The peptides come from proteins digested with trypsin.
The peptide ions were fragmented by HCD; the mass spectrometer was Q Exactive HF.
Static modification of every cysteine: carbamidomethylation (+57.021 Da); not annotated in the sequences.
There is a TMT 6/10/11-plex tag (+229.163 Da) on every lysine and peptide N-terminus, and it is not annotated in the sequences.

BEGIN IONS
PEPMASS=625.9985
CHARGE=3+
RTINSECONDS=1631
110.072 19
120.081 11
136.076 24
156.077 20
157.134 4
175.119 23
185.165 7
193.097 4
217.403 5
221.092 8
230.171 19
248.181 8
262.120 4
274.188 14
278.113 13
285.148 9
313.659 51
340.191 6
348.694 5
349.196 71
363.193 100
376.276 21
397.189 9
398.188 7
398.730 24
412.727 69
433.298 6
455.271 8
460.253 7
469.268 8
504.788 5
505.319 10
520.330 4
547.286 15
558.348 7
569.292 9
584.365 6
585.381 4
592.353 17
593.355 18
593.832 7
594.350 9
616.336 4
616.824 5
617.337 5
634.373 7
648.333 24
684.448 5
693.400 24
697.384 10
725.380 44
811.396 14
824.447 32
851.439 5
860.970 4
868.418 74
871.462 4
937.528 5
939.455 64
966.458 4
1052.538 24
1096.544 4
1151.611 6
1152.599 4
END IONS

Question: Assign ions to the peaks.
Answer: y1+ +R 175.119 | y2+ +V 274.188 | y4+ +GE 460.253 | y5+ +S 547.286 | y6+ +T 648.333 | y7+ +Y 811.396 | y8+ +G 868.418 | y9+ +A 939.455 | y10+ +I 1052.538 | y11+ +V 1151.611 | b3+ +SHD 569.292 | b3++ 285.148 | b4++ +G 313.659 | b5+ +V 725.380 | b5++ 363.193 | b6+ +V 824.447 | b6++ 412.727 | b7+ +I 937.528 | b7++ 469.268 | b8++ +A 504.788 | b15++ 851.439 | a5+ 697.384 | internal GY-CO 193.097 | internal GY 221.092 | H immonium 110.072 | Y immonium 136.076 | intact tag 230.171

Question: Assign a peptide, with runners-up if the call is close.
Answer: SHDGVVIAGYTSGEVR
Estimated confidence: 0.99
Also possible: none close

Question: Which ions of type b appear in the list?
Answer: b3, b4, b5, b6, b7, b8 and b15.

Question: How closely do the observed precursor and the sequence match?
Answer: theoretical_mz=625.9969; error=+2.5 ppm.